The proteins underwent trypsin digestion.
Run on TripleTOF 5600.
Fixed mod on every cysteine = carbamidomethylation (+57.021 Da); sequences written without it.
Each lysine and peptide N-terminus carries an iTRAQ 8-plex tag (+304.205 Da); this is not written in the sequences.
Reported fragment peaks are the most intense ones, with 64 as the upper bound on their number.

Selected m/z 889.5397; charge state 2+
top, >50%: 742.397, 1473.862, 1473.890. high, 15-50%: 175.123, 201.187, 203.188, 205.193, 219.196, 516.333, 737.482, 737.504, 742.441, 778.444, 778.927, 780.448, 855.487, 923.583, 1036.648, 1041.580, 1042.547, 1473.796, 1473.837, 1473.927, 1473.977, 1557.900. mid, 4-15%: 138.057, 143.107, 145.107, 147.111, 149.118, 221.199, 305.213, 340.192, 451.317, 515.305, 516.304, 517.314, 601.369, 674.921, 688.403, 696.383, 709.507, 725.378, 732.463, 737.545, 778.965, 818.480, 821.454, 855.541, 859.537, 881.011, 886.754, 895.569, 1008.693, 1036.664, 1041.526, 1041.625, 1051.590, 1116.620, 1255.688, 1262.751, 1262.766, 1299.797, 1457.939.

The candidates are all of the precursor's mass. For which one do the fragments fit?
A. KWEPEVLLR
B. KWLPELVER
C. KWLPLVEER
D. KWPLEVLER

KWLPELVER, labeled B. Matched fragment ions of the b and y series: 4 for A, 8 for B, 6 for C and 6 for D.

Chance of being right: 90%
Fragment ions: 516.304 -> y4; 709.507 -> a1; 725.378 -> y6-NH3; 737.504 -> b1; 742.397 -> y6; 855.487 -> y7; 881.011 -> p-NH3^2; 923.583 -> b2; 1008.693 -> a3; 1036.664 -> b3; 1041.580 -> y8; 1262.766 -> b5